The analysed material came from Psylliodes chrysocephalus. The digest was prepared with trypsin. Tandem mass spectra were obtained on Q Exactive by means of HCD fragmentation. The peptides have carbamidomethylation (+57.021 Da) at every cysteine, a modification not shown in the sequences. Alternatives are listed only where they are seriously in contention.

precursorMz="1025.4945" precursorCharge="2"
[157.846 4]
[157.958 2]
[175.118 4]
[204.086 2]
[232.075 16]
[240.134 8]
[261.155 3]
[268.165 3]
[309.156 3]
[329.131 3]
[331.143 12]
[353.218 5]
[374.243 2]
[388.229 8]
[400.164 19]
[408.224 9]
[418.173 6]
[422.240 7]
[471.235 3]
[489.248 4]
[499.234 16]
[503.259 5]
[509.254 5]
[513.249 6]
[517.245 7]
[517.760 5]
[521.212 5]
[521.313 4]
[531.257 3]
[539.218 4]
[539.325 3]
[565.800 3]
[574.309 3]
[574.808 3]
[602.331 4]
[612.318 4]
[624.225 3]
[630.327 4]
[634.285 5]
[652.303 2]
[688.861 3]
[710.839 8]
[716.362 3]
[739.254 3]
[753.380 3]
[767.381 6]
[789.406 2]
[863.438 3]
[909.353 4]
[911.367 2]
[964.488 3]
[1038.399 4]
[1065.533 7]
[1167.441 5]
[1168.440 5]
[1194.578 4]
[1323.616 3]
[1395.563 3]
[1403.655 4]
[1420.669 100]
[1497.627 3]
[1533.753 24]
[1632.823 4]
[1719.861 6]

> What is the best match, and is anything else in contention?
ACVSVLPEETTFNVDNVR
Certainty: 99%

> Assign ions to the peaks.
y12 (1420.669); y13 (1533.753); b4-H2O (400.164); b5-H2O (499.234); b2 (232.075); b3 (331.143); y3 (388.229); y12++ (710.839); b5 (517.245); y9 (1065.533); y15 (1719.861); y13++ (767.381); b4 (418.173); y4 (503.259); y10 (1194.578); y5 (602.331); b6 (630.327); y1 (175.118); y12-NH3 (1403.655); y14 (1632.823); a5 (489.248); b6-H2O (612.318); y6 (716.362); y8 (964.488); y7 (863.438); y11 (1323.616)
Looks chimeric with: QFVHIASHNIVEEATNLEEGLDCECR (3+), giving y4 (624.225); y5 (739.254); y7 (909.353); y8 (1038.399); y9 (1167.441)